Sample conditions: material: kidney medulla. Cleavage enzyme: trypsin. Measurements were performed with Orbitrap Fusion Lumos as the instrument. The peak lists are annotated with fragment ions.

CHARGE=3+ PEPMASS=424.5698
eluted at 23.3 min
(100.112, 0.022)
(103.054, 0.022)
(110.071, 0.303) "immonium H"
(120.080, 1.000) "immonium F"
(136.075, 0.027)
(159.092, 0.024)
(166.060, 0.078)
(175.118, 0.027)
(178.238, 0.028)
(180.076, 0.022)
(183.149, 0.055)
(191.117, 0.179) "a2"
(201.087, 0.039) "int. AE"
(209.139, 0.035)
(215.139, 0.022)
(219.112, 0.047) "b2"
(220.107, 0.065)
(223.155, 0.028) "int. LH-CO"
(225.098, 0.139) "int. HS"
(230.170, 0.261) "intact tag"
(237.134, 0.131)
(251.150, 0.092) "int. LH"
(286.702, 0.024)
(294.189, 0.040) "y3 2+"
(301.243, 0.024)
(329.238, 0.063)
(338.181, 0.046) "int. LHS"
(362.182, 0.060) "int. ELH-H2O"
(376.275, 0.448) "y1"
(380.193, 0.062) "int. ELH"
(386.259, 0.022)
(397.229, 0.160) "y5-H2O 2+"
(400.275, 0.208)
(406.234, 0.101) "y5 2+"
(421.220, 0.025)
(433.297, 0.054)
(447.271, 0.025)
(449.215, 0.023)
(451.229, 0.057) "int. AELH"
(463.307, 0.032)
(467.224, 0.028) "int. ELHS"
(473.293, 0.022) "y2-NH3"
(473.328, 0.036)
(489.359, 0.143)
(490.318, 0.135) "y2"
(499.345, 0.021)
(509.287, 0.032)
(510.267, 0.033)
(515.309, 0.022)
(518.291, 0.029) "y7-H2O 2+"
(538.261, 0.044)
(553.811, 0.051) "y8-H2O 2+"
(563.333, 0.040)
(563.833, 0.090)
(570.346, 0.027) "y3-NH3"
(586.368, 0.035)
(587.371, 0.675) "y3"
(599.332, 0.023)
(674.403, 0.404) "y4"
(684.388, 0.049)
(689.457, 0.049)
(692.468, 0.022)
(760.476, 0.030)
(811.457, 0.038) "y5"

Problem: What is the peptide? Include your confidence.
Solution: FAELHSPNK(tmt) (confidence 0.99)

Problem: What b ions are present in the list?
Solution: b2.

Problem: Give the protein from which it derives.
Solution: Cytosolic non-specific dipeptidase (CNDP2, A0ABI7X4T6), residues 365 to 373.

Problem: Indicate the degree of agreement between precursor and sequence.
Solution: From the calculated m/z, 424.5697, an error of +0.2 ppm follows.